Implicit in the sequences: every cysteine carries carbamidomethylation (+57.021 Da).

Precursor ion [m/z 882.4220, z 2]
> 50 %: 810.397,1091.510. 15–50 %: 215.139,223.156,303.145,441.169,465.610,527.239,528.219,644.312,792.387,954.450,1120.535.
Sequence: ITSEELHYFVQNHF
Estimated confidence: fairly confident, 90%
PTMs: none
Chemical formula: C82H114N20O24
Precursor mass error: -1.2 ppm
Share of listed intensity explained: 85%
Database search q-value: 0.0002
From protein: Cytochrome b-c1 complex subunit 2, mitochondrial (Uqcrc2, Q9DB77)
Position in protein: 200-213
Organism: Mus musculus
Specificity: one end was not made by the enzyme
What each peak is: {"303.145": "y2 +HF", "644.312": "y5 +VQN", "954.450": "y7 +YF", "1091.510": "y8 +H", "215.139": "b2 +IT", "810.397": "b7", "1120.535": "b9 +YF", "527.239": "y4-H2O", "528.219": "y4-NH3", "792.387": "b7-H2O"}

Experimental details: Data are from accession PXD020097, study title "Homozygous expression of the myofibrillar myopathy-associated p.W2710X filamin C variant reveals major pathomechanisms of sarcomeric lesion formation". Organism(s): Mus musculus. Experimental condition: material: soleus muscle fiber sarcoplasm, laser-microdissected; extract: tryptic digest. Digested with trypsin. MS used: Q Exactive.